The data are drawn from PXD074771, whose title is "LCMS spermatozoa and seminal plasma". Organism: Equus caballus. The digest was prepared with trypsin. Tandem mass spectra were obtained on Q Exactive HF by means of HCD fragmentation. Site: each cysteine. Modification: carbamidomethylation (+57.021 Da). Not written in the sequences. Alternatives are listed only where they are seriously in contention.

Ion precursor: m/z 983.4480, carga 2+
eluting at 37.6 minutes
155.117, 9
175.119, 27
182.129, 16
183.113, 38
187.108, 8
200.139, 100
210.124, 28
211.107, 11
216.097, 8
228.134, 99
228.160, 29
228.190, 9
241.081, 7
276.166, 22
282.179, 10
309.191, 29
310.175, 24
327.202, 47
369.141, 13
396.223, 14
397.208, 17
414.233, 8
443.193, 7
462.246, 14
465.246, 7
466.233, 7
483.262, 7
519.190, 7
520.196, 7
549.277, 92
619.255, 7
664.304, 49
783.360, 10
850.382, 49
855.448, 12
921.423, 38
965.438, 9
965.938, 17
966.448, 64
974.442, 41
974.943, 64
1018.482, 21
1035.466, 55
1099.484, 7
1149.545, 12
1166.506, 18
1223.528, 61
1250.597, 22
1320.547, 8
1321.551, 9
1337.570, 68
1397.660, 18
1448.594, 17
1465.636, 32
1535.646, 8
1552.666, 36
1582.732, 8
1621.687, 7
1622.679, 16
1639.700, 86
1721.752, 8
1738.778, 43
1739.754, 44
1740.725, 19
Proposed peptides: {"QVVSSQNGMNAWDSWTR": "confident, 99%"}
PTMs: none | Molecular formula: C83H124N26O28S | Calculated monoisotopic mass: 1964.8799 Da | Intensity explained: 75% | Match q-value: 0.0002 | Source protein: Sperm acrosome associated 5 (LOC100061578, F6YP75) | Organism: Equus caballus | Observed mass: 1964.881 Da
Peaks accounted for: a(2) = 200.139; b(2) = 228.134; y(4) = 549.277; y(14) = 1639.700; y(11) = 1337.570; precursor-NH3^2 = 974.943; y(10) = 1223.528; y(8) = 1035.466; y(5) = 664.304; y(6) = 850.382; b(3) = 327.202; y(15) = 1738.778; precursor-H2O^2 = 974.442; y(7) = 921.423; y(13) = 1552.666; y(12) = 1465.636; b(3)-H2O = 309.191; b(2)-H2O = 210.124; y(1) = 175.119; b(3)-NH3 = 310.175; y(2) = 276.166; y(9) = 1166.506; b(4)-NH3 = 397.208; y(12)-NH3 = 1448.594; y(14)-NH3 = 1622.679; b(4)-H2O = 396.223; y(3) = 462.246; b(2)-NH3 = 211.107; b(8)-NH3 = 783.360; y(11)-NH3 iso1 = 1321.551; y(11)-NH3 = 1320.547; y(13)-NH3 = 1535.646; internal-VS = 187.108; internal-SQ = 216.097; y(15)-NH3 = 1721.752; b(4) = 414.233; y(14)-H2O = 1621.687; b(11)-NH3 = 1099.484; b(5)-H2O = 483.262